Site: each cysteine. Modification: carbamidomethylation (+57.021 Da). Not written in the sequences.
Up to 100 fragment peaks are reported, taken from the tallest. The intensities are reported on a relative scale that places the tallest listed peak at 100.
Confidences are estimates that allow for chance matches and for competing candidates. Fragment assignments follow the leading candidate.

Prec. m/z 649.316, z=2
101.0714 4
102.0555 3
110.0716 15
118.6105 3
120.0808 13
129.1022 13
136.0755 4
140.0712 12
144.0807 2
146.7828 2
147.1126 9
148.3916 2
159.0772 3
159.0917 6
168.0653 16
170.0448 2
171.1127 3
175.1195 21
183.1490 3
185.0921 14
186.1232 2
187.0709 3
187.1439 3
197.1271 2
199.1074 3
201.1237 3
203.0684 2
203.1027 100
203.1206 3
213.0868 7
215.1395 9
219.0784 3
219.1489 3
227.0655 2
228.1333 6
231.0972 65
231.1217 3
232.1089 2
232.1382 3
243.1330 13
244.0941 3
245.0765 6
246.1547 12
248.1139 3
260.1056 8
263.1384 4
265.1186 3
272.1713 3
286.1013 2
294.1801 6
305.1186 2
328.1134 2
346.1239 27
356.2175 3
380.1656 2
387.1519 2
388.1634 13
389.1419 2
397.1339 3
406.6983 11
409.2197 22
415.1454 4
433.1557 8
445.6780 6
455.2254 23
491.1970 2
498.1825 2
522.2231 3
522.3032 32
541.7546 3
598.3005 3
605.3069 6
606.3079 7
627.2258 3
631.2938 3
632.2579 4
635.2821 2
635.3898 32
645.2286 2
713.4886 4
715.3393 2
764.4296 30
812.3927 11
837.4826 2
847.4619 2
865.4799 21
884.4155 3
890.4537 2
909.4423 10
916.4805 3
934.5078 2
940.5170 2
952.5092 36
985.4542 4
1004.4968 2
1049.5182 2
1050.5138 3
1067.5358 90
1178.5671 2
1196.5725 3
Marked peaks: 102.0555 imm(E), 136.0755 imm(Y), 175.1195 y1, 203.1027 a2, 213.0868 b2-H2O, 215.1395 internal EI-CO, 227.0655 internal ED-H2O, 231.0972 b2, 243.1330 internal EI, 245.0765 internal ED, 246.1547 y2, 328.1134 b3-H2O, 346.1239 b3, 356.2175 internal EIL, 409.2197 y3, 415.1454 b4-H2O, 433.1557 b4, 522.3032 y4, 635.3898 y5, 764.4296 y6, 847.4619 y7-H2O, 865.4799 y7, 952.5092 y8, 1049.5182 y9-H2O, 1050.5138 y9-NH3, 1067.5358 y9, 1178.5671 y10-H2O, 1196.5725 y10
Candidate peptides:
1. TEDSTEILYAR, probability 99%
PTMs: none | Molecular formula: C55H88N14O22 | Calculated monoisotopic mass: 1296.6198 Da | Bonds covered: 10 of 10 | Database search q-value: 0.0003 | Taxon: Psylliodes chrysocephalus

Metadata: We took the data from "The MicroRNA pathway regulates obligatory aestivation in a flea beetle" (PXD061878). Species of origin: Psylliodes chrysocephalus. Recorded for this sample: material: whole body, adult females (pool of 4). Digestion protease: trypsin. Fragmentation: HCD; instrument: Q Exactive.